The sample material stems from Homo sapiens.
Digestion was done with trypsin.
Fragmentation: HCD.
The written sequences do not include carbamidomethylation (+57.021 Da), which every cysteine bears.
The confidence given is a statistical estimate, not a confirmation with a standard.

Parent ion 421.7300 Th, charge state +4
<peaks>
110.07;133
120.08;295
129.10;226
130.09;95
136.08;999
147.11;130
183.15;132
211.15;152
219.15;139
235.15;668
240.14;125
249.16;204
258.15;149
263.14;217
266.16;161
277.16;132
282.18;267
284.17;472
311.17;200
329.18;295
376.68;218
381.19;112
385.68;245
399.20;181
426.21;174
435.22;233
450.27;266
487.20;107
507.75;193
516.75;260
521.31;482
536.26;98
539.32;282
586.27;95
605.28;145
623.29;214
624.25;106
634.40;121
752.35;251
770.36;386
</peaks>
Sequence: EKPLALYVFSHN[Deamidated]HK
Posterior probability: 99%
Not ruled out: none found
Modifications: deamidation on N12
Calculated mass: 1682.8780 Da
Protein match: Aldehyde dehydrogenase family 3 member A2 (ALDH3A2, P51648)
Taxon: Homo sapiens
Measured neutral mass: 1682.891 Da
Residues whose order the peaks leave open: E1-K2, P3-A5
Peak labels: 110.07 imm H; 120.08 imm F; 129.10 y1-18; 130.09 y1-17; 136.08 imm Y; 147.11 y1; 183.15 internal PL-28; 211.15 internal PL; 235.15 internal YV-28; 240.14 b2-18; 249.16 internal LY-28; 258.15 b2; 263.14 internal YV; 266.16 y2-18; 277.16 internal LY; 282.18 internal PLA; 284.17 y2; 376.68 y6-18^2; 381.19 y3-18; 385.68 y6^2; 399.20 y3; 426.21 y7-18^2; 435.22 y7^2; 450.27 b4-18; 487.20 internal FSHN[Deamidated]; 507.75 y8-18^2; 516.75 y8^2; 521.31 b5-18; 536.26 y4; 539.32 b5; 605.28 y5-18; 623.29 y5; 634.40 b6-18; 752.35 y6-18; 770.36 y6